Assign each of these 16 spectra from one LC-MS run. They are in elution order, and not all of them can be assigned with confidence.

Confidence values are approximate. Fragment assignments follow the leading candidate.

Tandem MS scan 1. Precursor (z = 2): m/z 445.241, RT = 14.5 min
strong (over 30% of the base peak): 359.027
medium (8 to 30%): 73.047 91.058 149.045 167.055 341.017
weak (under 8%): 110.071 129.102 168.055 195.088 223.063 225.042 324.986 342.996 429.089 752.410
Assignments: 752.410: y7; 195.088: b2; 110.071: imm. H
First choice: HGGHKTPR (90%)
Calculated mass: 888.4678 Da
Organism: Homo sapiens
Measured neutral mass: 888.467 Da
Order taken from the database: G3-R8

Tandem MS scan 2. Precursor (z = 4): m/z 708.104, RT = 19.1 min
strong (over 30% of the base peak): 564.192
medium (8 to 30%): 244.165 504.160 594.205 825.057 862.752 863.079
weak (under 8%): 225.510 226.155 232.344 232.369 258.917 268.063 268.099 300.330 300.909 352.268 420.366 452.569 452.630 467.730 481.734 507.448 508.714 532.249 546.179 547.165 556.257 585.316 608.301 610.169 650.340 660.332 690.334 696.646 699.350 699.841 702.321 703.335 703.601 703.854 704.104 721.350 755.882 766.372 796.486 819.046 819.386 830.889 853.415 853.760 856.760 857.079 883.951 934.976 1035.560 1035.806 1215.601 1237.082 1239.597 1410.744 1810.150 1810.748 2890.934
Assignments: 244.165: y2; 585.316: y11^2; 755.882: y14^2; 883.951: y16^2; 481.734: b9^2; 532.249: b10^2; 660.332: b12^2; 766.372: b14^2; 830.889: b15^2; 1237.082: b23^2; 825.057: b23^3; 862.752: b24^3; 226.155: y2-18; 703.601: p-18^4; 703.854: p-17^4; 704.104: p-17^4 13C; 863.079: b24^3 13C
First choice: RSVSHGSNHTQKPDEQRSEPSAGIPK (90%)
Calculated mass: 2828.3914 Da
Organism: Homo sapiens
Measured neutral mass: 2828.387 Da
Order taken from the database: R1-H9, Q11-K12, P13-D14, Q16-G23, P25-K26

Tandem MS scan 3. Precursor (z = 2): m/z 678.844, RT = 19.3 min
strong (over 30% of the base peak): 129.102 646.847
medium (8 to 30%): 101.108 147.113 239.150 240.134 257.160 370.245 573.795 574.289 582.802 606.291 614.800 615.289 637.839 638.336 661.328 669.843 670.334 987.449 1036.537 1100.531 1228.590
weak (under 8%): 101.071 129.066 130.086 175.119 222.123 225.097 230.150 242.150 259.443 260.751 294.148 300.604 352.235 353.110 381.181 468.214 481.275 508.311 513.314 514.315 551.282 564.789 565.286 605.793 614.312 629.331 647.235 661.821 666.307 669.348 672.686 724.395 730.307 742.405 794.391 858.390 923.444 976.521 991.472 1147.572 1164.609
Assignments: 147.113: y1; 294.148: y2; 381.181: y3; 468.214: y4; 615.289: y5; 730.307: y6; 987.449: y8; 1100.531: y9; 1228.590: y10; 614.800: y10^2; 257.160: b2; 370.245: b3; 742.405: b6; 976.521: b8; 605.793: b10^2; 129.102: y1-18; 130.086: y1-17; 230.150: y2-64; 551.282: y5-64; 666.307: y6-64; 923.444: y8-64; 1036.537: y9-64; 582.802: y10-64^2; 606.291: y10-17^2; 239.150: b2-18; 240.134: b2-17; 352.235: b3-18; 481.275: b4-18; 724.395: b6-18; 101.108: a1; 646.847: p-64^2; 669.843: p-18^2; 670.334: p-17^2; 101.071: imm. Q
First choice: KQLEKDFSSM[+15.9949]K (99%)
Calculated mass: 1355.6755 Da
Organism: Homo sapiens
Measured neutral mass: 1355.673 Da
Order taken from the database: E4-K5

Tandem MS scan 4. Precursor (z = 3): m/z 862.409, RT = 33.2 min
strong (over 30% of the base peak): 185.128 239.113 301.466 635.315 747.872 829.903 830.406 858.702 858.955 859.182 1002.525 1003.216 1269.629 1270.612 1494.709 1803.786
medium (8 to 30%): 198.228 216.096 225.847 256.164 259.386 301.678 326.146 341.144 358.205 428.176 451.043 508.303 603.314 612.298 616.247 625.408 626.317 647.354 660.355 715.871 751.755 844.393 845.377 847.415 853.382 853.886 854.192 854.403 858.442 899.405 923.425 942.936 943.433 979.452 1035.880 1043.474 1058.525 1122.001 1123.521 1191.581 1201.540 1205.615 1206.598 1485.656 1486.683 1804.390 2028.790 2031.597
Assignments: 647.354: y6; 1058.525: y11; 1269.629: y14; 635.315: y14^2; 1494.709: y17; 747.872: y17^2; 942.936: y21^2; 1122.001: y25^2; 185.128: b2; 256.164: b3; 830.406: y8-17; 1205.615: y14-64; 603.314: y14-64^2; 626.317: y14-18^2; 715.871: y17-64^2; 612.298: b7-18; 216.096: internal ASG; 341.144: internal DPGA; 943.433: y21^2 13C
First choice: ALASGTEASSTDPGAPGGPGGAEGPM[+15.9949]AKK (90%)
Calculated mass: 2584.2075 Da
Organism: Homo sapiens
Measured neutral mass: 2584.205 Da
Order taken from the database: A1-L2, G5-A8, S9-D12, P13-A15, P16-G18, P19-E23, G24-K29

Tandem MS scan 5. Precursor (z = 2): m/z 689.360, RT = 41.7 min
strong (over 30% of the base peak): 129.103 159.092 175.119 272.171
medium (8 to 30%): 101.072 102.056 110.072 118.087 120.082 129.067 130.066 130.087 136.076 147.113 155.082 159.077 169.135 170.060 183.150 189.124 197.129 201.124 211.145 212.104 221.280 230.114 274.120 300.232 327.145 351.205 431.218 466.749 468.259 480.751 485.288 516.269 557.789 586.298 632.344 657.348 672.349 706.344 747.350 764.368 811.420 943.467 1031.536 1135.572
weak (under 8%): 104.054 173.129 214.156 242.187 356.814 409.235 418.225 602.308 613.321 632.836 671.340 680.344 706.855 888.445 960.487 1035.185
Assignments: 118.087: y1; 189.124: y2; 418.225: y5; 764.368: b8; 431.218: b9^2; 960.487: b10; 480.751: b10^2; 1031.536: b11; 516.269: b11^2; 466.749: y11-18^2; 747.350: b8-17; 943.467: b10-17; 557.789: b12-18^2; 586.298: b13-18^2; 101.072: a1; 214.156: a2; 680.344: p-18^2; 212.104: internal ATG-18; 230.114: internal ATG; 102.056: imm. E; 110.072: imm. H
First choice: QLGEHGAAPVATGAV (90%)
Calculated mass: 1376.7048 Da
Organism: Homo sapiens
Measured neutral mass: 1376.705 Da
Order taken from the database: Q1-A8, T12-G13

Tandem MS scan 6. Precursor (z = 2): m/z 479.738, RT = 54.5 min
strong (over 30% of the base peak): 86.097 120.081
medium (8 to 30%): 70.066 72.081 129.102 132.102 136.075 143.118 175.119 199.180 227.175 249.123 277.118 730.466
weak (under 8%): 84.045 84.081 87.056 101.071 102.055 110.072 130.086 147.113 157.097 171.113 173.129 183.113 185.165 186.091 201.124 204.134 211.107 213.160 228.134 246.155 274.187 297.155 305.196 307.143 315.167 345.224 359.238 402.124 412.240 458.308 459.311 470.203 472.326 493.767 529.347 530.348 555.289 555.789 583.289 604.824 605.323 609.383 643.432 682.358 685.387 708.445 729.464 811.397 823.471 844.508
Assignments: 147.113: y1; 204.134: y2; 307.143: y3; 470.203: y4; 583.289: y5; 682.358: y6; 811.397: y7; 277.118: b2; 129.102: y1-18; 130.086: y1-17; 249.123: a2; 185.165: internal VL-28; 213.160: internal VL; 72.081: imm. V; 84.045: imm. E-18; 84.081: imm. K-17; 86.097: imm. L/I; 102.055: imm. E; 120.081: imm. F; 136.075: imm. Y
First choice: FEVLYCGK (99%)
Calculated mass: 957.4630 Da
Organism: Homo sapiens
Measured neutral mass: 957.461 Da
Order taken from the database: none
Likely interfering peptide: LLVGNDDVHIIAR/3 at m/z 478.94, with 175.119: y1; 227.175: b2; 246.155: y2; 359.238: y3; 472.326: y4; 609.383: y5; 708.445: y6; 823.471: y7

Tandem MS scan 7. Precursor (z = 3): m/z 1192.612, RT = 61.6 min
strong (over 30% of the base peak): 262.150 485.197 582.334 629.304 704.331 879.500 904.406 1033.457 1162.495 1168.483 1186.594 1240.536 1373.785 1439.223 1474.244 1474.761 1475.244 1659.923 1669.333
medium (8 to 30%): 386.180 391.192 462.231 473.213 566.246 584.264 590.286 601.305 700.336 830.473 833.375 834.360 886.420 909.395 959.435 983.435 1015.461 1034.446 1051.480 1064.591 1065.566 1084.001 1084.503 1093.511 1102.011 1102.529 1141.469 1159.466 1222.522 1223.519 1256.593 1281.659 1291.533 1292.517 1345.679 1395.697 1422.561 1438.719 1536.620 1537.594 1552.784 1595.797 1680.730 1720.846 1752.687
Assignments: 582.334: y6; 879.500: y9; 1064.591: y11; 1373.785: y14; 1659.923: y17; 830.473: y17^2; 1345.679: y27^2; 1438.719: y29^2; 1474.244: y30^2; 1595.797: y33^2; 1669.333: y34^2; 386.180: b3; 473.213: b4; 629.304: b6; 700.336: b7; 886.420: b9; 1015.461: b10; 1102.529: b11; 1680.730: b17; 909.395: b18^2; 1051.480: b21^2; 1102.011: b22^2; 1256.593: b25^2; 1084.503: b11-18; 1093.511: b22-17^2; 601.305: a6; 1186.594: p-18^3; 1439.223: y29^2 13C
First choice: HTFSGVASVESSSGEAFHVGKTPIVGQPSIPGGPVR (90%)
Calculated mass: 3574.8168 Da
Organism: Bos taurus
Measured neutral mass: 3574.814 Da
Order taken from the database: H1-T2, G5-V6, S8-V9, S12-F17, G20-K21, P23-V25, G26-Q27, P28-I30, P31-R36
Likely interfering peptide: QEPEVNGGSGDAVPSGNEVSENMEEEAENQAESR/3 at m/z 1192.50, with 262.150: y2; 391.192: y3; 590.286: y5; 904.406: y8; 1141.469: b12; 1240.536: b13; 1291.533: y11; 1422.561: y12; 1752.687: y15

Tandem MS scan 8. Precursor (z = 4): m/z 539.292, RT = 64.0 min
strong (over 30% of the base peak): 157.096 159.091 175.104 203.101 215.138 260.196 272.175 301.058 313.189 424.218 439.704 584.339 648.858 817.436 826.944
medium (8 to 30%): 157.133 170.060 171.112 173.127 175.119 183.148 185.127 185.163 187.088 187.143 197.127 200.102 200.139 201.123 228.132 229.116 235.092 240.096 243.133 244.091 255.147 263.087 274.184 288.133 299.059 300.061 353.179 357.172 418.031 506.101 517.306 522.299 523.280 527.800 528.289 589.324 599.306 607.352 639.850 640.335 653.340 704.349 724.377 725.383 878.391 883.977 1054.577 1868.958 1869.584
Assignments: 260.196: y2; 1054.577: y9; 527.800: y9^2; 584.339: y10^2; 648.858: y11^2; 826.944: y14^2; 589.324: y15^3; 203.101: b2; 639.850: y11-18^2; 159.091: imm. W
First choice: TTWINELELGKTHEIEIK (90%)
Calculated mass: 2153.1368 Da
Organism: Homo sapiens
Measured neutral mass: 2153.139 Da
Order taken from the database: N5-L7, G10-E16, I17-K18

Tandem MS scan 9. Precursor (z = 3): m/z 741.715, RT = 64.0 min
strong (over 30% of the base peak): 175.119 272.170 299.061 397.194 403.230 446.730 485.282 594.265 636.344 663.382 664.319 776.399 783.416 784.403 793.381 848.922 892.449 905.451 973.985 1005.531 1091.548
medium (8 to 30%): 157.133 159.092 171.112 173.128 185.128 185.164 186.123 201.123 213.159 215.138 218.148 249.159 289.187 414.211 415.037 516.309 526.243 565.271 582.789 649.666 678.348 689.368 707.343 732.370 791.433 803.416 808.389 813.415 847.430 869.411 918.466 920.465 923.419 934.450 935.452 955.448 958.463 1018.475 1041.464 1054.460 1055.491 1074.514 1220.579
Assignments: 175.119: y1; 636.344: y5; 783.416: y6; 813.415: y13^2; 848.922: y14^2; 905.451: y15^2; 973.985: y16^2; 649.666: y16^3; 414.211: b3; 664.319: b11^2; 249.159: a2
First choice: YLHLAREDTNNLFSVQFR (90%)
Calculated mass: 2222.1232 Da
Organism: Homo sapiens
Measured neutral mass: 2222.123 Da
Order taken from the database: Y1-L2, R6-N11, S14-F17
Likely interfering peptide: LGEHNIEVLEGNEQFINAAK/3 at m/z 742.38, with 171.112: b2; 218.148: y2; 289.187: y3; 403.230: y4; 516.309: y5; 663.382: y6; 791.433: y7; 793.381: b7; 892.449: b8; 1005.531: b9; 1091.548: y10; 1220.579: y11

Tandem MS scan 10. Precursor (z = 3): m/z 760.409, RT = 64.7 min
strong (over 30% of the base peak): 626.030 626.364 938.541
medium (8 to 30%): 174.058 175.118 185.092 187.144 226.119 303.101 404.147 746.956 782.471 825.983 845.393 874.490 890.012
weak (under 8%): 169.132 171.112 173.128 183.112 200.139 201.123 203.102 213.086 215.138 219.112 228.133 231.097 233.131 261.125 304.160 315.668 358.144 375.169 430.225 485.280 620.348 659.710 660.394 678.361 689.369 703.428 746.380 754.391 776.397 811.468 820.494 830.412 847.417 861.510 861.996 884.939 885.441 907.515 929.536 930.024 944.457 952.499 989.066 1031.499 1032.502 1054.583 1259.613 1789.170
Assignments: 703.428: y13^2; 746.956: y14^2; 782.471: y15^2; 825.983: y16^2; 861.510: y17^2; 890.012: y18^2; 938.541: y19^2; 626.030: y19^3; 989.066: y20^2; 659.710: y20^3; 174.058: b1; 303.101: b2; 404.147: b3; 929.536: y19-18^2; 930.024: y19-17^2; 173.128: internal SL-28; 183.112: internal SL-18; 201.123: internal SL; 203.102: internal ET-28; 213.086: internal ET-18; 226.119: internal PGA; 231.097: internal ET; 626.364: y19^3 13C
First choice: [+42.0106]-METPGASASSLLLPAASRPPRK (90%)
Calculated mass: 2278.2104 Da
Organism: Homo sapiens
Measured neutral mass: 2278.205 Da
Order taken from the database: S10-K22

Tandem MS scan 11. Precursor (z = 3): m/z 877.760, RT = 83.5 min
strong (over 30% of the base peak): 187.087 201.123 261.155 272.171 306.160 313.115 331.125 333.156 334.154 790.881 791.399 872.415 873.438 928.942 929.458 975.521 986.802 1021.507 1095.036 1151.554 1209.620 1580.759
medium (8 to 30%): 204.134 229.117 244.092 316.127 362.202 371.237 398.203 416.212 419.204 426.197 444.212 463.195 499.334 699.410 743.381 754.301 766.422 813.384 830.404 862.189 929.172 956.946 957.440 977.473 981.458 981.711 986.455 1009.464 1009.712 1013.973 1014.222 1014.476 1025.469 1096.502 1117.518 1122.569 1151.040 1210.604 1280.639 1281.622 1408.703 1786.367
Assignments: 419.204: y3; 743.381: y6; 830.404: y7; 977.473: y8; 872.415: y14^2; 1117.518: b10; 813.384: y7-17; 1013.973: y17-18^2; 1014.476: y17-17^2
First choice: GLPYRATENDIYNFFSPLNPM[+15.9949]R (90%)
Calculated mass: 2630.2588 Da
Organism: Homo sapiens
Measured neutral mass: 2630.258 Da
Order taken from the database: G1-E8, N9-D10, I11-F14, P17-N19, P20-R22

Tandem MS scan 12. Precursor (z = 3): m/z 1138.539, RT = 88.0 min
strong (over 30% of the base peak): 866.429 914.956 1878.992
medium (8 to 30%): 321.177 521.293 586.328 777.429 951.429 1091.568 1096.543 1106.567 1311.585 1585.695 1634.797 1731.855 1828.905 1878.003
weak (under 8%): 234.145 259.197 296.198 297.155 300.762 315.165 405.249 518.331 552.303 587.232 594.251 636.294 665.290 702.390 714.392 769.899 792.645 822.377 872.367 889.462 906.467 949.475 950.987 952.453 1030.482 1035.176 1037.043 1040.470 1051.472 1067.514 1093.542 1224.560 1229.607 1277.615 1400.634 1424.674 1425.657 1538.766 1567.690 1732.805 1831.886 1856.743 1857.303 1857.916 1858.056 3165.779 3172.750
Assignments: 636.294: y6; 822.377: y7; 1224.560: y11; 1311.585: y12; 1424.674: y13; 1634.797: y15; 1731.855: y16; 866.429: y16^2; 1828.905: y17; 914.956: y17^2; 1585.695: b17; 1567.690: b17-18; 297.155: internal QPA; 405.249: internal PPPI; 518.331: internal PPPIL; 587.232: internal PASDTD
First choice: GQPASDTDGLDSVEAAAPPPILSSSVEWSTSGER (90%)
Calculated mass: 3412.5907 Da
Organism: Homo sapiens
Measured neutral mass: 3412.595 Da
Order taken from the database: G1-A17, P20-I21, S24-E27, S29-R34

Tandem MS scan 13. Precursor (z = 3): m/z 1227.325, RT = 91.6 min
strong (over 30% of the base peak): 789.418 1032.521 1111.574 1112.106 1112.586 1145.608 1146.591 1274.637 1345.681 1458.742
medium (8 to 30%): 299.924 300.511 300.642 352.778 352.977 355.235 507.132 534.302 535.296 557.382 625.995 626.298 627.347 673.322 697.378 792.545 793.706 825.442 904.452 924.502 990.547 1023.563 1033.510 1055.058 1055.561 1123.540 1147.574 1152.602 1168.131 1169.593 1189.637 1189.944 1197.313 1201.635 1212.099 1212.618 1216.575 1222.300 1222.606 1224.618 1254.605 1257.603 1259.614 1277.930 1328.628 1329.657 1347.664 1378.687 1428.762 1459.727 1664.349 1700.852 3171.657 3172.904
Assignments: 557.382: y5; 789.418: y7; 904.452: y8; 1032.521: y9; 1145.608: y10; 1274.637: y11; 1345.681: y12; 1458.742: y13; 355.235: b3; 697.378: b7; 825.442: b8; 924.502: b9; 1023.563: b10; 990.547: b18^2; 1055.058: b19^2; 1168.131: b21^2; 1257.603: y11-17; 1328.628: y12-17; 1055.561: b19^2 13C
First choice: ILQDGGLQVVEKQNLSKEELIAELQDCEGLIVR (90%)
Calculated mass: 3678.9502 Da
Organism: Homo sapiens
Measured neutral mass: 3678.953 Da
Order taken from the database: I1-Q3, D4-L7, E11-E18, C27-E28, G29-R33

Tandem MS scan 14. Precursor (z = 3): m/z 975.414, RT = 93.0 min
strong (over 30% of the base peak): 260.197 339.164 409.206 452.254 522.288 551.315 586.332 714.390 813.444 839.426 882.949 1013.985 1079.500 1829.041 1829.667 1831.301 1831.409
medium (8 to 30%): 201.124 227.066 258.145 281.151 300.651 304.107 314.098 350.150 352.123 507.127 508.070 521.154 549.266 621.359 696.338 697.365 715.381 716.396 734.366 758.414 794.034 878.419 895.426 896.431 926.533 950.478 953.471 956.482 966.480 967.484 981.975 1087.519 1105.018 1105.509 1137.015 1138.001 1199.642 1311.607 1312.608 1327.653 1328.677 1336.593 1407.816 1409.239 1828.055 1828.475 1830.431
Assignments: 260.197: y2; 549.266: y5; 696.338: y6; 1311.607: y11; 734.366: y12^2; 839.426: y14^2; 882.949: y15^2; 956.482: y16^2; 1013.985: y17^2; 1079.500: y18^2; 1137.015: y19^2; 521.154: b4; 1105.018: y19-64^2; 1312.608: y11 13C
First choice: [+42.0106]-M[+15.9949]EDSMDMDM[+15.9949]SPLRPQNYLFGCELK (65%); or [+42.0106]-MEDSM[+15.9949]DMDM[+15.9949]SPLRPQNYLFGCELK (20%)
Organism: Homo sapiens
Measured neutral mass: 2923.220 Da

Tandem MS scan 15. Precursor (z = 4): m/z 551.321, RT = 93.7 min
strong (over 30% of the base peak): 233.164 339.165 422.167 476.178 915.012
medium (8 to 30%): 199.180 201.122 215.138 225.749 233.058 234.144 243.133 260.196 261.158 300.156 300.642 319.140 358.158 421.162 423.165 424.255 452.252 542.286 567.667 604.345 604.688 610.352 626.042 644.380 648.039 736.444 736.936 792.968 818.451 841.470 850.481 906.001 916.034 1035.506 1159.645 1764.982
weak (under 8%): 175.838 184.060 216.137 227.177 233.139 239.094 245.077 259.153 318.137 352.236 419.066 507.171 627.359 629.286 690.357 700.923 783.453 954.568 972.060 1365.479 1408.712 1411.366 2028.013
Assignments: 234.144: y2; 690.357: y6; 818.451: y7; 1159.645: y10; 644.380: y11^2; 700.923: y12^2; 736.444: y13^2; 792.968: y14^2; 850.481: y15^2; 915.012: y16^2; 610.352: y16^3; 648.039: y17^3; 261.158: b2; 216.137: y2-18; 215.138: y4-17^2; 906.001: y16-18^2; 233.164: a2; 300.156: internal DLA; 358.158: internal IED
First choice: LFIEDLAIKLLDKDELVSK (99%)
Calculated mass: 2201.2559 Da
Organism: Homo sapiens
Measured neutral mass: 2201.255 Da
Order taken from the database: L1-F2, L10-D12, D14-V17, S18-K19

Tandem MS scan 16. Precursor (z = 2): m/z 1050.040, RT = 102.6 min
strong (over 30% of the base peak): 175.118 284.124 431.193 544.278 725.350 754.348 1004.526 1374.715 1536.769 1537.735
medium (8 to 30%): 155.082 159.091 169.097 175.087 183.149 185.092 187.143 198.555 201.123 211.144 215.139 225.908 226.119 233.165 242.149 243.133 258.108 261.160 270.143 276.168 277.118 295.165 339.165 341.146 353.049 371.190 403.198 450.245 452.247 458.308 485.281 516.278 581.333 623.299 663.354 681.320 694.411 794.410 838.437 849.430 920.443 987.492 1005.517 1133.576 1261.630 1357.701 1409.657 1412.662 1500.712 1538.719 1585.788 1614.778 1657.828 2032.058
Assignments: 295.165: y2; 725.350: y6; 838.437: y7; 276.168: b2; 681.320: b5; 1004.526: b8; 1261.630: b10; 1374.715: b11; 1657.828: b14; 987.492: b8-17; 1357.701: b11-17
First choice: FKFEEPLLQEIPGEFIY (90%)
Calculated mass: 2098.0663 Da
Organism: Homo sapiens
Measured neutral mass: 2098.065 Da
Order taken from the database: F1-K2, F3-E5, P6-L8, Q9-E10, P12-E14, I16-Y17

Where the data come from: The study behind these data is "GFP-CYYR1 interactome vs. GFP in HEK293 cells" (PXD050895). Sample species: Homo sapiens. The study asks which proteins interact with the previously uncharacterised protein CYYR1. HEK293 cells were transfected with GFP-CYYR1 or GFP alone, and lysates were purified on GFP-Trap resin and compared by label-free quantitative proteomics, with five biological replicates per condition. Sample conditions: strain: HEK293; material: cell lysate; extract: GFP-Trap affinity pull-down. The proteins had been digested by trypsin. The fragmentation method was HCD, and the measurements were made on Q Exactive HF-X.